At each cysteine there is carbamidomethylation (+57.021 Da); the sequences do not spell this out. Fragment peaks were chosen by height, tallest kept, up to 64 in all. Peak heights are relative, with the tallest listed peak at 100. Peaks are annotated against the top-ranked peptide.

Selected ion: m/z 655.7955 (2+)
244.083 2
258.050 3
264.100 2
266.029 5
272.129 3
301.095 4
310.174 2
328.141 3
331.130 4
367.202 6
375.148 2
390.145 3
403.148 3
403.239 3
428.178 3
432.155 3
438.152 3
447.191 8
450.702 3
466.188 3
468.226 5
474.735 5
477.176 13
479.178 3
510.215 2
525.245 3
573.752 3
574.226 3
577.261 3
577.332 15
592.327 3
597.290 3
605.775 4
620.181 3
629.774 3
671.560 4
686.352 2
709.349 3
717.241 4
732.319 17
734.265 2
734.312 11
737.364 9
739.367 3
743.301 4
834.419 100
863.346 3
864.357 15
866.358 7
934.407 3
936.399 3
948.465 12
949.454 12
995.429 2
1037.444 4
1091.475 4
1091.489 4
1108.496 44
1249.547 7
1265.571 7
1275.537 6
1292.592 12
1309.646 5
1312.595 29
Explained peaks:
- y2, 310.17
- y3, 367.20
- int. PCPL, 468.23
- y8²⁺, 474.74
- b4, 477.18
- b5, 574.23
- y5, 577.33
- b6-NH3, 717.24
- b6, 734.27
- y6, 737.36
- y7, 834.42
- y8, 948.47
- y9-NH3, 1091.48
- y9, 1108.50
Top candidate: TTCNPCPLGYK, probability 99%
Modifications: only the fixed ones
Calculated monoisotopic mass: 1309.5795 Da
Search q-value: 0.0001
From protein: von Willebrand factor (VWF, P04275)
Residues: 2622-2632
Organism: Homo sapiens

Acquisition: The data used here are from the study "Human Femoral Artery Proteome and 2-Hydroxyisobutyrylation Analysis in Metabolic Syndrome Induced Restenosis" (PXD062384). The sample comes from Homo sapiens. The peptides result from digestion with trypsin. The mass spectrometer used for acquisition was timsTOF Pro. Multiply charged fragments may be listed at their singly charged m/z, since the data were charge-deconvoluted.